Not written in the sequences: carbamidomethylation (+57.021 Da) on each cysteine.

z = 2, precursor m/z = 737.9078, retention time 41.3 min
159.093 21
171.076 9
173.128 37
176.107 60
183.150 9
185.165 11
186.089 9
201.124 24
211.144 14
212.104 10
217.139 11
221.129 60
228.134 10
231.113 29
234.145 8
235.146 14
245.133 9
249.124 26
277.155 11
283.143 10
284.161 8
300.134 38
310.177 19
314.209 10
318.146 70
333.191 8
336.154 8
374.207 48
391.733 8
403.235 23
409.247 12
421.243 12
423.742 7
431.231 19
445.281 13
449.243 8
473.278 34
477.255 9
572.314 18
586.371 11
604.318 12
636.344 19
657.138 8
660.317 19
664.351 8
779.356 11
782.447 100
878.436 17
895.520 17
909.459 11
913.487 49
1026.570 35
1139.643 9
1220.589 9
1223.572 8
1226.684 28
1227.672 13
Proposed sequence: FTSIIMPLYVYK [secure, 99%]
Modified residues: none
Backbone bonds with an ion: 8 of 11
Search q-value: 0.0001
Neutral mass: 1473.801 Da
Order taken from the database: F1-T2, P7-L8, Y11-K12
Identified fragments: 173.128 int. SI-CO, 183.150 int. PL-CO, 201.124 int. SI, 211.144 int. PL, 217.139 int. IM-CO, 221.129 a2+, 231.113 b2-H2O+, 245.133 int. IM, 249.124 b2+, 277.155 int. LY, 310.177 y2+, 314.209 int. SII, 318.146 b3-H2O+, 336.154 b3+, 374.207 int. PLY, 391.733 y6++, 409.247 y3+, 421.243 a4+, 431.231 b4-H2O+, 449.243 b4+, 473.278 int. PLYV, 572.314 y4+, 636.344 int. PLYVY, 782.447 y6+, 913.487 y7+, 1026.570 y8+, 1139.643 y9+, 1226.684 y10+

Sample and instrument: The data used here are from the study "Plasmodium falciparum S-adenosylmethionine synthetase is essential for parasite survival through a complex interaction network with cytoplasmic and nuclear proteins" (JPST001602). Sample conditions: organism: Plasmodium falciparum; strain: NF54; extract: streptavidin pull-down of biotinylated proteins; method: nanoLC-MS/MS Orbitrap Exploris 480 DDA positive mode. Protease for the digest: trypsin. How were the ions fragmented? By HCD.